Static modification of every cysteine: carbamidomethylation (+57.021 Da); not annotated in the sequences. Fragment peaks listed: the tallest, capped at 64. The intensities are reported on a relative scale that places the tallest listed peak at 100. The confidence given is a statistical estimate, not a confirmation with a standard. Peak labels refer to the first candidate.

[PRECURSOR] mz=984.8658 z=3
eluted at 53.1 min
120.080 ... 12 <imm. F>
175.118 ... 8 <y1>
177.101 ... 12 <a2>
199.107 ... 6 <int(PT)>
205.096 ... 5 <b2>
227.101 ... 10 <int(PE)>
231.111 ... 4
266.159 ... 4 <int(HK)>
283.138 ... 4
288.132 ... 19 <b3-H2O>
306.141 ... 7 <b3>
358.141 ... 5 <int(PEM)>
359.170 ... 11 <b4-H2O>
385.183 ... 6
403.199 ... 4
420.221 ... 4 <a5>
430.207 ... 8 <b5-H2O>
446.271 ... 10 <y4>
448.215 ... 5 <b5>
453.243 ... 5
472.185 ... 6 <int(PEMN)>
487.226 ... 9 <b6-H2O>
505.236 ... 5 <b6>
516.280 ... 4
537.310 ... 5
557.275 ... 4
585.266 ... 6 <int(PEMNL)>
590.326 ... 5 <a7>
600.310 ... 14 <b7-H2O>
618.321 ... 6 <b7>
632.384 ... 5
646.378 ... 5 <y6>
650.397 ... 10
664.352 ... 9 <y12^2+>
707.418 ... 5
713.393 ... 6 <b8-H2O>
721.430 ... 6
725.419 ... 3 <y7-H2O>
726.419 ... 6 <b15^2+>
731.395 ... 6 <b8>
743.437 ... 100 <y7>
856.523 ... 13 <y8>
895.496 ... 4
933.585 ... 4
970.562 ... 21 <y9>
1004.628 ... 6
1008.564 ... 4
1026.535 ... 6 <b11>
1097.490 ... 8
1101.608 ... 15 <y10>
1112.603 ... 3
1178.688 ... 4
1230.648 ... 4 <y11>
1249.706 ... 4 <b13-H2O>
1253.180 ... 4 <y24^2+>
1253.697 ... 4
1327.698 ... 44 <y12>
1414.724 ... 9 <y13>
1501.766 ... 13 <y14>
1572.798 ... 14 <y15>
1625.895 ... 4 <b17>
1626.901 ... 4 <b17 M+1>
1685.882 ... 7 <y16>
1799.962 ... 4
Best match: GFTAAGILSAHKIIASSPEMNLPTVSALR (confident, 99%)
Mods: none; Formula: C131H218N36O39S; Calculated mass: 2951.5903 Da; Backbone bonds with an ion: 20 of 28; Source protein: Pyrroline-5-carboxylate reductase 2 (PYCR2, Q96C36); Location: 18-46; Organism: Homo sapiens; Precursor neutral mass: 2951.576 Da; Residues the ladder does not order: G1-F2, S9-H11, K12-I13, T24-V25, S26-L28

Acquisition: Source organism: Homo sapiens. The digestion used trypsin. Ion dissociation was performed by HCD.